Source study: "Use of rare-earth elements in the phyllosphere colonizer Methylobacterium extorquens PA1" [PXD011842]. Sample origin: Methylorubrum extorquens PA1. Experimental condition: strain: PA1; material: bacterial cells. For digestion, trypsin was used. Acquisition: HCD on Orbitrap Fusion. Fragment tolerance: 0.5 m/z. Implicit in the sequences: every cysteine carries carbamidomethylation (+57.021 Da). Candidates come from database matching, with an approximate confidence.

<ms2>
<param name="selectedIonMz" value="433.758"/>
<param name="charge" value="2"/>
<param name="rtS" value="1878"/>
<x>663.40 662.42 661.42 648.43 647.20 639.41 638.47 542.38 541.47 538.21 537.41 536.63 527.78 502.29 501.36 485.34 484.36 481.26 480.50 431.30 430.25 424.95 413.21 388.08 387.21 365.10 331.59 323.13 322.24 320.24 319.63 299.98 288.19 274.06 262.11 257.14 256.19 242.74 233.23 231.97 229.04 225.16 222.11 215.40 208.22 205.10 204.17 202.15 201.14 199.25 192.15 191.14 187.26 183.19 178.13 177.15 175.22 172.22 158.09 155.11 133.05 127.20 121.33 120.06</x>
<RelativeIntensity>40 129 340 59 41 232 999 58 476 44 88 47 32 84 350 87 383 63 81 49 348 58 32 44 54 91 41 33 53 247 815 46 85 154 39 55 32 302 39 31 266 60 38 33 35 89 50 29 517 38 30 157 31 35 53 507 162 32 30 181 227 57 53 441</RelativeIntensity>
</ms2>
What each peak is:
m/z 175.22: y1 +R
m/z 288.19: y2 +L
m/z 387.21: y3 +V
m/z 484.36: y4 +P
m/z 242.74: y4++
m/z 541.47: y5 +G
m/z 638.47: y6 +P
m/z 319.63: y6++
m/z 229.04: b2 +VE
m/z 480.50: b5 +PGP
m/z 365.10: b4-H2O
m/z 201.14: a2
m/z 485.34: y4 iso1
m/z 542.38: y5 iso1
m/z 639.41: y6 iso1
Best hit: VEPGPVLR
Estimated confidence: 99%
PTMs: none
Chemical formula: C39H67N11O11
Calculated mass: 865.5022 Da
Bonds covered: 6 of 7